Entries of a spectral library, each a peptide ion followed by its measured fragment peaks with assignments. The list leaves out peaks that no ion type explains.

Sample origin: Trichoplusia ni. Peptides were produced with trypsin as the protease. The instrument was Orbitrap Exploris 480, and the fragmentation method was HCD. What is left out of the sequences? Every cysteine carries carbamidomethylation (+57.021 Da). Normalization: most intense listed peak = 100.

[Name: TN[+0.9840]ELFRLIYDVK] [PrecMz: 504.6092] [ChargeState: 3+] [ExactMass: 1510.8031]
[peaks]
120.081 | 4% immonium F
129.102 | 49% y1-H2O
130.086 | 38% y1-NH3
136.076 | 16% immonium Y
147.113 | 87% y1
199.071 | 13% b2-H2O
217.082 | 25% b2
227.175 | 4% int. LI
228.171 | 6% y2-H2O
229.155 | 4% y2-NH3
245.077 | 13% int. N[+0.9840]E
246.181 | 100% y2
279.097 | 9% int. YD
328.114 | 6% b3-H2O
346.124 | 6% b3
361.209 | 6% y3
417.261 | 4% int. LFR
524.272 | 12% y4
527.307 | 7% y8++
546.302 | 3% int. ELFR
583.849 | 19% y9++
648.370 | 17% y10++
697.377 | 7% y11-NH3++
705.885 | 35% y11++
875.466 | 5% b7
Confidence: 0.99